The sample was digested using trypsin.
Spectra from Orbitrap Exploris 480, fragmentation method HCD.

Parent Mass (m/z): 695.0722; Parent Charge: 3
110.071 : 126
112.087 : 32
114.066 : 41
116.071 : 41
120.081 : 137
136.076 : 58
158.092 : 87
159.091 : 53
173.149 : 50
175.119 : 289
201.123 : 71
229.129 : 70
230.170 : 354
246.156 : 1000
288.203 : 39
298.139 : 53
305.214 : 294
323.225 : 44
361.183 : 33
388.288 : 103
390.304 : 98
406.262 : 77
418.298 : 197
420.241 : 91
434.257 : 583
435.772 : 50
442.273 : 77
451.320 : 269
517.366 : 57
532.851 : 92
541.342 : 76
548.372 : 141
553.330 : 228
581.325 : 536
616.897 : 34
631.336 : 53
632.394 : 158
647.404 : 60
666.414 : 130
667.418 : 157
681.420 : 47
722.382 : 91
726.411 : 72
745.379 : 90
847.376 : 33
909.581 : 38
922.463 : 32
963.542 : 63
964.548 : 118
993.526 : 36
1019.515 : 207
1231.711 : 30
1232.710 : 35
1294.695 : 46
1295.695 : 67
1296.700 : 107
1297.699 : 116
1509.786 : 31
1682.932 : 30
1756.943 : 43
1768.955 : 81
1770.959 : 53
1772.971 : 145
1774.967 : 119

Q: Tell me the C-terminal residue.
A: Arginine (R)

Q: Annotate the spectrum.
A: y1 at 175.12 | y2 at 246.16 | y3 at 361.18 | y6 at 722.38 | y8 at 922.46 | y9 at 1019.52 | y10^2 at 726.41 | b1 at 418.30 | b2 at 517.37 | b3 at 632.39 | b4^2 at 532.85 | b6^2 at 616.90 | b7^2 at 681.42 | y1-NH3 at 158.09 | y2-NH3 at 229.13 | a1 at 390.30 | int(PAE) at 298.14 | int(VDK(tmtpro)) at 647.40 | Imm-R-NH3 at 112.09 | Imm-F at 120.08 | intact tag at 305.21

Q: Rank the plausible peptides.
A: (tmtpro)-IVDK(tmtpro)PAEFTIDAR (near certain, 99%)

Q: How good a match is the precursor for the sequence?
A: m/z calculated: 695.0730. Resulting error: -1.1 ppm.

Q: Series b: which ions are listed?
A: b1, b2, b3, b4, b6 and b7.

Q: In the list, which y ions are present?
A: y1, y2, y3, y6, y8, y9 and y10.